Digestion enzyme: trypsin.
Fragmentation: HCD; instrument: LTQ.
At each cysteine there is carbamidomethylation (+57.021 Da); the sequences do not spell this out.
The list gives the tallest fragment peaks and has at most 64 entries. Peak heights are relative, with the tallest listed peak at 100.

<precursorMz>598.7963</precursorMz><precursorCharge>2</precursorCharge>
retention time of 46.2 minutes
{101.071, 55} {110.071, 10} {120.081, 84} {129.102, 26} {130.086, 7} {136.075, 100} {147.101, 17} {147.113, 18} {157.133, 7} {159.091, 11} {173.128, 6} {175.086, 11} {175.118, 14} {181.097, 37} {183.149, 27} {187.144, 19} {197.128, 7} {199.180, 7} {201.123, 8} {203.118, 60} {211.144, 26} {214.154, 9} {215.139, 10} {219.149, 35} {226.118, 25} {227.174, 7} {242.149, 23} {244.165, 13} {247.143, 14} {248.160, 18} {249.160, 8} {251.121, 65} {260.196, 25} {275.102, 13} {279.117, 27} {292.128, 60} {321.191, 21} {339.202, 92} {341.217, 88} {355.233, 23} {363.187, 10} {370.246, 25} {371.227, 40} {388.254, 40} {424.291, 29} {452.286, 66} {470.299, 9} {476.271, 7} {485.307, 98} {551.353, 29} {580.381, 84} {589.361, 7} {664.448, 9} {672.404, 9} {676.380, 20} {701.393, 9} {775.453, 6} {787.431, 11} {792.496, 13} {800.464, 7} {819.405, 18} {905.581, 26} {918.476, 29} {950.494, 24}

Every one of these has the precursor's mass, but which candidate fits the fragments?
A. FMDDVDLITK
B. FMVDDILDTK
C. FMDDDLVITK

The answer is B. Matching b and y ions: 5 for A, 8 for B and 4 for C.

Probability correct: 0.99
Assigned peaks: y1 147.113 | y2 248.160 | y3 363.187 | y4 476.271 | y5 589.361 | y7 819.405 | y8 918.476 | b2 279.117 | y1-H2O 129.102 | y1-NH3 130.086 | a2 251.121 | immonium F 120.081
Likely co-fragmented peptide: YQIQIPLPPK (2+), giving y2 244.165 | b2 292.128 | y3 341.217 | y5 551.353 | y7 792.496 | y8 905.581